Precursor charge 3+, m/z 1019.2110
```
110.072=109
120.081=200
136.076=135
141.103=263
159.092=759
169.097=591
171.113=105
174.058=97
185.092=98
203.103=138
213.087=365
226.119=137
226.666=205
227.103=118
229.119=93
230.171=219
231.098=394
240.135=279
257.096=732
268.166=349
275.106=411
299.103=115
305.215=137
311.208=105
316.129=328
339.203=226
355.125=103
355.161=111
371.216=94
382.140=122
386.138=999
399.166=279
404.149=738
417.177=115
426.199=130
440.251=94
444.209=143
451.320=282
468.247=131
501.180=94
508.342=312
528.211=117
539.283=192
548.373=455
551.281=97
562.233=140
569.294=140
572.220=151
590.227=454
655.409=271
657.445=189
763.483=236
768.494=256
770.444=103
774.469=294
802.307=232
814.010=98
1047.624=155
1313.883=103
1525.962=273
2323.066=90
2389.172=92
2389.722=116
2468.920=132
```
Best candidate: [+42.0106]-MTEWETAAPAVAETPDIK[+304.2071]LFGK[+304.2071]
Probability correct: 99%
Lower-ranked matches: n/a
Calculated mass: 3054.6233 Da; Mass error: -4.0 ppm; Explained intensity: 75%; Bonds covered: 12 of 21; Protein's organism: Homo sapiens; Residues whose order the peaks leave open: E5-A8, P9-E13, P15-D16, I17-K18
Peak labels:
m/z 120.081: imm F
m/z 141.103: int(AP-CO)
m/z 159.092: imm W
m/z 169.097: int(AP)
m/z 171.113: int(AV)
m/z 174.058: b(1)
m/z 185.092: int(PD-CO)
m/z 203.103: int(TE-CO)
m/z 213.087: int(PD)
m/z 229.119: int(DI)
m/z 231.098: int(TE)
m/z 240.135: int(AAP)
m/z 257.096: b(2)-H2O
m/z 268.166: int(PAV)
m/z 275.106: b(2)
m/z 305.215: whole tag
m/z 316.129: int(EW)
m/z 339.203: int(APAV)
m/z 386.138: b(3)-H2O
m/z 399.166: int(TEW-H2O)
m/z 404.149: b(3)
m/z 417.177: int(TEW)
m/z 451.320: y(1)
m/z 468.247: int(PAVAE)
m/z 508.342: y(2)
m/z 562.233: a(4)
m/z 569.294: int(PAVAET)
m/z 572.220: b(4)-H2O
m/z 590.227: b(4)
m/z 655.409: y(3)
m/z 657.445: y(6)++
m/z 763.483: y(8)++
m/z 768.494: y(4)
m/z 802.307: b(6)-H2O
m/z 814.010: y(9)++
m/z 1047.624: y(14)++
m/z 1313.883: y(6)
m/z 1525.962: y(8)

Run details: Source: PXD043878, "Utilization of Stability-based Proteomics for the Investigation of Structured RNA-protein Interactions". Source species: Homo sapiens. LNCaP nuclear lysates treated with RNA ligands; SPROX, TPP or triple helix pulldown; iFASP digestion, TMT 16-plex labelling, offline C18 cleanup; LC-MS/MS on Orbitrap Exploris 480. Sample details: strain: LNCaP; material: nuclear lysate. Cleavage enzyme: trypsin. Note that the data were acquired on Orbitrap Exploris 480 with HCD fragmentation.